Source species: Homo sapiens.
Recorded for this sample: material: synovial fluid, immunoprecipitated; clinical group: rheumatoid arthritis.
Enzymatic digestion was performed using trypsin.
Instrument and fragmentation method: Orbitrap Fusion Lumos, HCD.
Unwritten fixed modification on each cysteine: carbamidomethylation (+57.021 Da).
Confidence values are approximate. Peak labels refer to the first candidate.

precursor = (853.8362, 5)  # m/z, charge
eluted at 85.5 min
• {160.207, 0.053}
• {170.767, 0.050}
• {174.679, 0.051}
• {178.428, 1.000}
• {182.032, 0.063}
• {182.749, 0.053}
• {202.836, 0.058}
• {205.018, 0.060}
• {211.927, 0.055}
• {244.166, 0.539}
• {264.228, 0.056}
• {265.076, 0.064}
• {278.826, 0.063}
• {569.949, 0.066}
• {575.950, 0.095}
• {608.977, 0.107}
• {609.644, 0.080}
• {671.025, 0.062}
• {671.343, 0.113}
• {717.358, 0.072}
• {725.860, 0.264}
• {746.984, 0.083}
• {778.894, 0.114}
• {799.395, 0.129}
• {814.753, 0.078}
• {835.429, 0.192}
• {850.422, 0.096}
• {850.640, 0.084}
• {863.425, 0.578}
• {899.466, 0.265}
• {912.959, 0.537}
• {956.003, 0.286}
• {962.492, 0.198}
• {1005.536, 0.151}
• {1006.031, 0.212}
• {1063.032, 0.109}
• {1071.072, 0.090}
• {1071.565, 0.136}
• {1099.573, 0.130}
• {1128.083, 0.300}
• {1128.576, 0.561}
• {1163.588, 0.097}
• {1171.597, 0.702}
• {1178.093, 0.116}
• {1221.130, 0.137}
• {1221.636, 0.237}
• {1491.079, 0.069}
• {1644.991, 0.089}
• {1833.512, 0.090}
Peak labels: y_2 = 244.166, y_13 2+ = 778.894, y_14 2+ = 835.429, y_15 2+ = 899.466, y_16 2+ = 956.003, y_17 2+ = 1005.536, y_18 2+ = 1071.072, y_19 2+ = 1099.573, y_20 2+ = 1128.083, y_21 2+ = 1171.597, y_22 2+ = 1221.130, b_13 2+ = 725.860, b_14 2+ = 799.395, b_15 2+ = 863.425, b_15 3+ = 575.950, b_16 2+ = 912.959, b_16 3+ = 608.977, b_17 2+ = 962.492, b_20 2+ = 1063.032, b_22 2+ = 1178.093, parent-NH3 5+ = 850.422, y_17 2+ isotope = 1006.031, y_18 2+ isotope = 1071.565, y_20 2+ isotope = 1128.576, y_22 2+ isotope = 1221.636
Putative peptide: RSLGFCDTTNKGLFQVVSGGMVLQLQQGDQVWVEKDPK
Conf.: probable
Modifications: only the fixed ones; Monoisotopic mass: 4264.1409 Da; Intensity explained: 71%; Bond coverage: 14 of 37; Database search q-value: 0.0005; Protein's organism: Homo sapiens; Precursor neutral mass: 4264.145 Da